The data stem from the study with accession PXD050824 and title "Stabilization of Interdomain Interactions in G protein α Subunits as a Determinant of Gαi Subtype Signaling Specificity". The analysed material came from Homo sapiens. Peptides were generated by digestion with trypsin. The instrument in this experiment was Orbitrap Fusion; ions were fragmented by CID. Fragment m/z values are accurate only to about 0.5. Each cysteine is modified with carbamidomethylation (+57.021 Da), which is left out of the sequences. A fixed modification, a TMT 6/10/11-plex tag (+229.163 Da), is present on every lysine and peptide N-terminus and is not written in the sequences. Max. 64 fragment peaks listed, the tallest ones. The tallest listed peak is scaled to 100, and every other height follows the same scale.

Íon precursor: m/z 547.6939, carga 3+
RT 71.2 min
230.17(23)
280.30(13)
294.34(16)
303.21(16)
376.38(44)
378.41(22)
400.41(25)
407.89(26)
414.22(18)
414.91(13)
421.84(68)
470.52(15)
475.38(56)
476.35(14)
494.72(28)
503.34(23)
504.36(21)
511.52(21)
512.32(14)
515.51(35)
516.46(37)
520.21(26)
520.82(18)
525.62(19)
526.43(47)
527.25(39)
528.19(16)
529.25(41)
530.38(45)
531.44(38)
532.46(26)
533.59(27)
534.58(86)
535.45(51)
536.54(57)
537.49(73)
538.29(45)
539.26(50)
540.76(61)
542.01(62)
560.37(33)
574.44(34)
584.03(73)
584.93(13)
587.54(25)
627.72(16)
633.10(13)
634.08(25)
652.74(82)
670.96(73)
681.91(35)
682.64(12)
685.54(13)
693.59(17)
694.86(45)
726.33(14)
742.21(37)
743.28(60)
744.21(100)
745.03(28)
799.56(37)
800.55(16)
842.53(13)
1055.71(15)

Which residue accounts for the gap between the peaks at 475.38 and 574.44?
Between the peaks lies a gap of 99.06, matching valine (V), for which the residue mass is 99.07.

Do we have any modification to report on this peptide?
Negative.

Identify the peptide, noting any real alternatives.
KPASPQVVK
Assignment confidence: firm
Alternative assignments: none

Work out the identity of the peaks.
376.38 (y1 +K); 475.38 (y2 +V); 574.44 (y3 +V); 799.56 (y5 +PQ); 400.41 (y5^2); 587.54 (b1 +K); 294.34 (b1^2); 378.41 (b3^2 +PA); 842.53 (b4 +S); 421.84 (b4^2); 534.58 (b6^2 +PQ); 584.03 (b7^2 +V); 470.52 (b5^2 or y7-H2O^2); 542.01 (precursor-H2O^3); 476.35 (y2 iso1); 800.55 (y5 iso1)

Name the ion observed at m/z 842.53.
Peak m/z 842.53 -> b4: the first 4 residues (KPAS), charge 1+.

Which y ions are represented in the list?
y1, y2, y3 and y5.

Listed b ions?
b1, b3, b4, b6 and b7.